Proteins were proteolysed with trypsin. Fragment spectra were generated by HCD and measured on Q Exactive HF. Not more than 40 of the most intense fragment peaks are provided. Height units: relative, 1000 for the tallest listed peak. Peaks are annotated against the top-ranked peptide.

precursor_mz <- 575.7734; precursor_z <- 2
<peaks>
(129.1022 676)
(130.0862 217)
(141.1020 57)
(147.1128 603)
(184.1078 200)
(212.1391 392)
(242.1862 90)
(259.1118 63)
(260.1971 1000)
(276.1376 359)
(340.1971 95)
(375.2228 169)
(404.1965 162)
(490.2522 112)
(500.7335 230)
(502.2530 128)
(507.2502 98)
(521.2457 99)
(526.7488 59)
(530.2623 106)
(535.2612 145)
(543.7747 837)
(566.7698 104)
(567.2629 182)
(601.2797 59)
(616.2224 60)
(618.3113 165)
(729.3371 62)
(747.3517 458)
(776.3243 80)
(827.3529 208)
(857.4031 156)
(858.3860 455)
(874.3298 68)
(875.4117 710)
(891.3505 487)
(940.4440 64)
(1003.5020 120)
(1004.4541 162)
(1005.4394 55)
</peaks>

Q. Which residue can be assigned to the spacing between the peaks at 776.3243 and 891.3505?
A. The residue matching the gap of 115.0262 is aspartate (D), residue mass 115.0269.

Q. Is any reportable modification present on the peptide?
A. Yes, the following: oxidation on M1.

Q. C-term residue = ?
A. Residue: lysine (K).

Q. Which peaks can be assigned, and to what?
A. 129.1022: y(1)-H2O | 130.0862: y(1)-NH3 | 147.1128: y(1) | 212.1391: b(2)-CH4SO | 242.1862: y(2)-H2O | 259.1118: b(2)-NH3 | 260.1971: y(2) | 276.1376: b(2) | 340.1971: b(3)-CH4SO | 375.2228: y(3) | 404.1965: b(3) | 490.2522: y(4) | 502.2530: y(8)++ | 543.7747: precursor-CH4SO++ | 566.7698: precursor-H2O++ | 567.2629: precursor-NH3++ | 601.2797: y(5)-NH3 | 618.3113: y(5) | 729.3371: y(6)-H2O | 747.3517: y(6) | 776.3243: b(6) | 827.3529: b(7)-CH4SO | 857.4031: y(7)-H2O | 858.3860: y(7)-NH3 | 874.3298: b(7)-NH3 | 875.4117: y(7) | 891.3505: b(7) | 1003.5020: y(8)

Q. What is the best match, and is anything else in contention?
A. M(ox)KQEQDDLK
Est. probability: 99%

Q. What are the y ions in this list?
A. y1, y2, y3, y4, y5, y6, y7 and y8.

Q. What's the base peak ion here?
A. The annotation at m/z 260.1971 is y(2), which stands for the last 2 residues (LK), charge 1+.